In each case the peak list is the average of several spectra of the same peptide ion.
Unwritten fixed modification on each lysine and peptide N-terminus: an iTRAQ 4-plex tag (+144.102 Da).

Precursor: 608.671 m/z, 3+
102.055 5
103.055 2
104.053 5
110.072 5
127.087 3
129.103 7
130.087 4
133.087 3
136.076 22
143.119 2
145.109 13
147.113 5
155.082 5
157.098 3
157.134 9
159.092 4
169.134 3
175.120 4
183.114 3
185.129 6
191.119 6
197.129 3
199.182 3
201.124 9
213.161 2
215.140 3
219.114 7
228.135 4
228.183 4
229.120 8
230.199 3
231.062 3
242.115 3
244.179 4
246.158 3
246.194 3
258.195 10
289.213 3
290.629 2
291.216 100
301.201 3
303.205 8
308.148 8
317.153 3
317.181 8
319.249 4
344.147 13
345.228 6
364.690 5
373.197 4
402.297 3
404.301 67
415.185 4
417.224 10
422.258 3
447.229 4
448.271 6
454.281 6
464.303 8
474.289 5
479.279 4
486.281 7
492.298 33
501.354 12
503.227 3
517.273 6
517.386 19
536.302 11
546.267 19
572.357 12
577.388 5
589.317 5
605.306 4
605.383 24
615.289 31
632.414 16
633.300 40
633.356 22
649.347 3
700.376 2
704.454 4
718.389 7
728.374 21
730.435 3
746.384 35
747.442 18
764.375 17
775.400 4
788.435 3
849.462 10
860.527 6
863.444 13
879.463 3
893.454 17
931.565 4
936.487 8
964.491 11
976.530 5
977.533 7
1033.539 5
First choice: TGNESIFAIDDIIK 99%
Mods: only the fixed ones | Monoisotopic mass: 1822.9920 Da | Explained intensity: 55% | Cleavages seen: 12 of 13 | Order not fixed by the main ion series: G2-N3
Assigned peaks: y1 at 291.216, y2 at 404.301, y3 at 517.386, y4 at 632.414, y5 at 747.442, y6 at 860.527, y7 at 931.565, b1 at 246.158, b3 at 417.224, b4 at 546.267, b5 at 633.300, b6 at 746.384, b7 at 893.454, b8 at 964.491, b5-H2O at 615.289, b6-H2O at 728.374, a5 at 605.306, a6 at 718.389, a8 at 936.487, internal-AI-CO at 157.134, internal-SI-H2O at 183.114, internal-AI at 185.129, internal-FA-CO at 191.119, internal-SI at 201.124, internal-FA at 219.114, internal-ID at 229.120, internal-DD at 231.062, internal-IDD at 344.147, internal-AIDD at 415.185, internal-FAID at 447.229, E immonium at 102.055, cleaved tag at 145.109

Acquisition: Sample: Plasmodium falciparum. The fragmentation method was HCD.